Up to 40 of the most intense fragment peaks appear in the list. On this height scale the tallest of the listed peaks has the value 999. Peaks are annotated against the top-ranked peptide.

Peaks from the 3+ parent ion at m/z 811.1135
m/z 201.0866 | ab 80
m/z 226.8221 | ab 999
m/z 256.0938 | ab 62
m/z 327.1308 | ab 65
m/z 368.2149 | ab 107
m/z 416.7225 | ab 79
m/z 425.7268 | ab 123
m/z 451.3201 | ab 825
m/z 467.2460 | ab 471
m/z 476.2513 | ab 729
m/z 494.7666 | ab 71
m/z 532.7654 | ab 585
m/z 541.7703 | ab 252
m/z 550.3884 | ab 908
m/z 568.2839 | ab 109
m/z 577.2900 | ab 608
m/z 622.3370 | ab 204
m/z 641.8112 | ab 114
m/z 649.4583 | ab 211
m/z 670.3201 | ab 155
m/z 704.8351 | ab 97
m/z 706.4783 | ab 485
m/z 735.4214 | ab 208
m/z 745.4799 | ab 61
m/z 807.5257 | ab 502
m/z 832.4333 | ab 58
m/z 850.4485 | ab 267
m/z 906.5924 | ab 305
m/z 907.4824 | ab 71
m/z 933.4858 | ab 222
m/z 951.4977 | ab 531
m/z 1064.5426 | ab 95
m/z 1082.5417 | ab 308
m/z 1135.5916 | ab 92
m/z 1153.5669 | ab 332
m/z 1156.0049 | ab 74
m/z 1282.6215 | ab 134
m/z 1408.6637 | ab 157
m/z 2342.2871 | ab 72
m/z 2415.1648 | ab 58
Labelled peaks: y_2 550.3884, y_1 451.3201, b_6 951.4977, y_5 807.5257, y_4 706.4783, b_8 1153.5669, b_7 1082.5417, y_6 906.5924, b_5 850.4485, b_6-H2O 933.4858, y_3 649.4583, b_4 735.4214, b_3 622.3370, b_11-H2O 1408.6637, b_9 1282.6215, int(AE) 201.0866, b_5-H2O 832.4333
Assignment: [TMTpro]-SQ[Deamidated]TLDTMAEGSVVTGVVK[TMTpro] (confidence 0.95)
Mods: a TMTpro tag on the N-terminus, deamidation on Q2 and a TMTpro tag on K18; Calculated mass: 2430.3173 Da; Error: +0.6 ppm; From protein: Small ribosomal subunit protein bS1 (rpsA, Q6MP05); Position in protein: 216-233; Protein's organism: Bdellovibrio bacteriovorus; Neutral mass: 2430.319 Da; Order taken from the database: S1-T3, G10-V12

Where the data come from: Enzymatic digestion was performed using trypsin. What were the spectra measured on? Orbitrap Fusion Lumos.